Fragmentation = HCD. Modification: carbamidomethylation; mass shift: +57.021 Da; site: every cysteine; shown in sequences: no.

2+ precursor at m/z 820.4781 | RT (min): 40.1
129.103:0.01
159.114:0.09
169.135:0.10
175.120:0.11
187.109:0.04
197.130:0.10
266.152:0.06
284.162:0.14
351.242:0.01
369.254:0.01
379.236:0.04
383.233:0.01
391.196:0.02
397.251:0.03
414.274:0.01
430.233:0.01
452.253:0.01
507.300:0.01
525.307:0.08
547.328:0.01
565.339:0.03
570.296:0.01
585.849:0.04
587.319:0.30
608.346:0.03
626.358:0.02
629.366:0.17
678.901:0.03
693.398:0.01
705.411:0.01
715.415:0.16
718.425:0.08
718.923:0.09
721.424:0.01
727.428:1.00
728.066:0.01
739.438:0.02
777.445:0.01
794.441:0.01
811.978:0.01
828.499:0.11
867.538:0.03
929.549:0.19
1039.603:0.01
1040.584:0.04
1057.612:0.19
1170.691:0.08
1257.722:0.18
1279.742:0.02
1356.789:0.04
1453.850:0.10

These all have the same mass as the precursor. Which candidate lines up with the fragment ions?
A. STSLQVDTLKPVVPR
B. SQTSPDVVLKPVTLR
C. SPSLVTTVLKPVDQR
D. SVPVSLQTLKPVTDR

D, i.e. SVPVSLQTLKPVTDR. Matched b and y ions: 1 for A, 2 for B, 1 for C and 18 for D.

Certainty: 0.99
Assigned peaks: {"159.114": "a2", "169.135": "int VP-CO", "175.120": "y1", "187.109": "b2", "197.130": "int VP", "266.152": "b3-H2O", "284.162": "b3", "383.233": "b4", "391.196": "y3", "397.251": "int PVSL", "430.233": "int SLQT", "452.253": "b5-H2O", "525.307": "int PVSLQ", "565.339": "b6-H2O", "570.296": "y5-NH3", "585.849": "y10(2+)", "587.319": "y5", "626.358": "int PVSLQT", "629.366": "y11(2+)", "678.901": "y12(2+)", "693.398": "b7-H2O", "715.415": "y6", "718.425": "y13-H2O(2+)", "718.923": "y13-H2O(2+) iso1", "727.428": "y13(2+)", "794.441": "b8-H2O", "828.499": "y7", "929.549": "y8", "1039.603": "y9-H2O", "1040.584": "y9-NH3", "1057.612": "y9", "1170.691": "y10", "1257.722": "y11", "1356.789": "y12", "1453.850": "y13"}